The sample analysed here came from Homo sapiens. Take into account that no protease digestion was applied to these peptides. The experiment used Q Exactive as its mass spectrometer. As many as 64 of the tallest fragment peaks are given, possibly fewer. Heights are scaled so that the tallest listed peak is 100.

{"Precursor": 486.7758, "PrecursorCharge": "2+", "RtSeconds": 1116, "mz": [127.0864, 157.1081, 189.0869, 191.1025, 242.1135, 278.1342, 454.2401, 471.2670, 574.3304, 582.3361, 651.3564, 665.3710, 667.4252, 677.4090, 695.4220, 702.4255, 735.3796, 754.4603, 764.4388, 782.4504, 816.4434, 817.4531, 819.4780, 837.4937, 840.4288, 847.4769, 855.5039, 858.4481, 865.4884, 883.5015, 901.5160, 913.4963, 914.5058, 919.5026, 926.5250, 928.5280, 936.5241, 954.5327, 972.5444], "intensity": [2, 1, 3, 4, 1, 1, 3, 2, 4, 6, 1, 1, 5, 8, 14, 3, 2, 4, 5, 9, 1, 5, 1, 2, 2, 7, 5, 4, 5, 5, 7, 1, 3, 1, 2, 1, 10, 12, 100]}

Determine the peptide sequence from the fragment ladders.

Precursor m/z 486.7758 at 2+ works out to 971.537 Da neutral mass.

With water plus a proton (19.018) as the starting point, the y ladder from the C-terminus reads:
y2 191.1025: +172.0847 = possibly A + T (order not shown)
y3 278.1342: +87.0317 = S
y(n) 816.4434: +538.3092 = residues left unassigned
Delta (MH+ - last y): 156.10 = R

b series, read from the N-terminus, beginning at a proton (1.007):
b(n) 454.2401: +453.2328 = residues left unassigned
b(n) 582.3361: +128.0960 = K
b(n) 695.4220: +113.0859 = L/I
b(n) 782.4504: +87.0284 = S
b(n) 883.5015: +101.0511 = T
Beyond the last b ion, up to the whole peptide (MH+, less water): 71.03 = A

Across the two ladders, b 454.2401 to the complement of y 816.4434: 297.13 = residues left unassigned

Together the steps give R[297.13]KLSTA, with each open stretch written as its mass. Leu and Ile weigh the same, so both are written L.

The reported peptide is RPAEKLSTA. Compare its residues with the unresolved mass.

The gap of 297.13 is PAE, calculated 297.132.
Whole peptide: calculated 971.540 Da, measured 971.537.

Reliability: very high
Annotated peaks: 191.1025 [y2 +TA], 278.1342 [y3 +S], 816.4434 [y8], 454.2401 [b4], 582.3361 [b5 +K], 695.4220 [b6 +L], 782.4504 [b7 +S], 883.5015 [b8 +T], 677.4090 [b6-H2O], 764.4388 [b7-H2O], 865.4884 [b8-H2O], 667.4252 [a6], 754.4603 [a7], 855.5039 [a8], 972.5444 [precursor]